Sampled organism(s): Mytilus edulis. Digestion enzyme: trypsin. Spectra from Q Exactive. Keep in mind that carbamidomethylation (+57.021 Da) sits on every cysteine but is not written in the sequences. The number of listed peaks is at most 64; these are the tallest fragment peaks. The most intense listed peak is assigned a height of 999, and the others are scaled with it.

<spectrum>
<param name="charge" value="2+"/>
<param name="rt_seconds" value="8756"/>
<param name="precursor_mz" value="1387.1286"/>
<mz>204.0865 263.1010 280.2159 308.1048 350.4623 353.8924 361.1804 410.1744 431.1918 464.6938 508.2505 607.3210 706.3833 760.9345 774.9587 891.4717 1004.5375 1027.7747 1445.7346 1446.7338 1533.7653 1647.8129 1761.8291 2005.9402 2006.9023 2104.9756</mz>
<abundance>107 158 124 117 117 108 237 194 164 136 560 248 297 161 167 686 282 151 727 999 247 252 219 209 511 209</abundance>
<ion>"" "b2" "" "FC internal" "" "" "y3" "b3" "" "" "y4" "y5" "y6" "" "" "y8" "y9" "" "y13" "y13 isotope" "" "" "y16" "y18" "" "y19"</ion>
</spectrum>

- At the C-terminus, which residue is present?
  R = arginine.

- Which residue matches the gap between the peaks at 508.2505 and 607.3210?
  It works out to 99.0705, which fits valine (V) (residue mass 99.0684).

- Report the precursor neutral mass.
  The expression (m/z − 1.00728) × 2 evaluates to 2772.243 Da.

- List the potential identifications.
  FDFCVVDEDNSPTENLGQVVFGER (confidence 0.99)

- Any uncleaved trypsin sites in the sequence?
  The peptide contains none.

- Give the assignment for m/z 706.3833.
  It is y6 at m/z 706.3833: the last 6 residues (VVFGER), charge 1+.

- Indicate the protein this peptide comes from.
  Transmembrane 9 superfamily member (MEDL_65422, A0A8S3V8G7), residues 52 to 75; the same sequence is also encoded elsewhere (other genes: 1).